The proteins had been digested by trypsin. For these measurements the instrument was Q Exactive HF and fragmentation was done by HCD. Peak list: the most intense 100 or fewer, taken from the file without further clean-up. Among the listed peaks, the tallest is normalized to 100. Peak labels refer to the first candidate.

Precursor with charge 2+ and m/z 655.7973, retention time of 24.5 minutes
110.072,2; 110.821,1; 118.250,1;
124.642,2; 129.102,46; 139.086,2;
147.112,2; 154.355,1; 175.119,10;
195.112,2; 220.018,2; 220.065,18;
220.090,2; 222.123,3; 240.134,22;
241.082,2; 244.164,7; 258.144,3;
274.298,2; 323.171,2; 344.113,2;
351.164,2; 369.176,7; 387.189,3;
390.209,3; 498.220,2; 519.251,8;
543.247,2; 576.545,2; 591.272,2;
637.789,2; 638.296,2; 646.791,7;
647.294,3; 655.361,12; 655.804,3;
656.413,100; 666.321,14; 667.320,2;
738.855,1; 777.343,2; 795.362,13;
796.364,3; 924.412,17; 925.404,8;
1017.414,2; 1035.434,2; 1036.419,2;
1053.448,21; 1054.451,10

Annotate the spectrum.
175.119 y1 +R, 390.209 y3 +NT, 519.251 y4 +E, 666.321 y5 +F, 795.362 y6 +E, 924.412 y7 +E, 1053.448 y8 +E, 591.272 y9++ +K, 258.144 b2 +EK, 387.189 b3 +E, 1035.434 b8, 1036.419 y8-NH3, 240.134 b2-H2O, 369.176 b3-H2O, 498.220 b4-H2O, 1017.414 b8-H2O, 646.791 precursor-H2O++, 647.294 precursor-H2O++ 13C, 667.320 y5 13C, 796.364 y6 13C, 1054.451 y8 13C

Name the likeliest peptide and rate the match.
EKEEEFENTR 99%

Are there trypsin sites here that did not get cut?
n = 1; after K2.